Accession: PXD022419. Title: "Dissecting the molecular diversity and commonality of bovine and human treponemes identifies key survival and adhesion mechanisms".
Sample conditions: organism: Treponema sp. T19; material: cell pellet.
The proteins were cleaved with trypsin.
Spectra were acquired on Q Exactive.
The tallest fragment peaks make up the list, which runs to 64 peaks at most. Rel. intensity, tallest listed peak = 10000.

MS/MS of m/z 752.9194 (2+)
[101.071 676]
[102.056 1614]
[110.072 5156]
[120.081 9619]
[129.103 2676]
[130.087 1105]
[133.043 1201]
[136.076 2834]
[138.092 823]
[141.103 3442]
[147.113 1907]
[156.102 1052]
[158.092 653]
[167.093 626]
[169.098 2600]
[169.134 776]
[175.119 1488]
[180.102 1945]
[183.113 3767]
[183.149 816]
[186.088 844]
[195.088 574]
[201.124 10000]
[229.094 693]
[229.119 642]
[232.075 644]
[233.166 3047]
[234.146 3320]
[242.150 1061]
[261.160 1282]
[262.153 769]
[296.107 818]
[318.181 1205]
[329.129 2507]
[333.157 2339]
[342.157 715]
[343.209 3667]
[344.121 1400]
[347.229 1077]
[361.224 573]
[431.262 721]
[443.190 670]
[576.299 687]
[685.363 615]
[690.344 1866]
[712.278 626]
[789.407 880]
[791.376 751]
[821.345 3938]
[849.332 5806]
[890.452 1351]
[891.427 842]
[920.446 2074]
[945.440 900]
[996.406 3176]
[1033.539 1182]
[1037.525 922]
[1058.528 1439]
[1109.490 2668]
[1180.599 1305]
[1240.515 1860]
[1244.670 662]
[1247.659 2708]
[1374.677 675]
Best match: FLGALIVADETEVK
Estimated probability: 90%
Could also be: none
Mods: none | Chemical formula: C69H113N15O22 | Precursor error: +3.8 ppm | Intensity explained: 21% | Bond coverage: 5 of 13 | Protein: AMP-dependent synthetase/ligase domain-containing protein (HMPREF9195_01413, A0AA87NQJ2) | Residues: 540-553 | Observed mass: 1503.824 Da | Order not shown by the fragments: F1-L2, A4-I6, A8-V13
Annotated peaks: 147.113: y1; 791.376: y7; 890.452: y8; 1244.670: y12; 261.160: b2; 318.181: b3; 129.103: y1-H2O; 130.087: y1-NH3; 233.166: a2; 102.056: imm E; 120.081: imm F
Likely co-fragmented peptide: EVPAC[Carbamidomethyl]YYGHFLMVNNDISK (3+, m/z 753.02): 229.119: b2; 234.146: y2; 347.229: y3; 576.299: y5; 690.344: y6; 789.407: y7; 920.446: y8; 1033.539: y9; 1180.599: y10; 1374.677: y12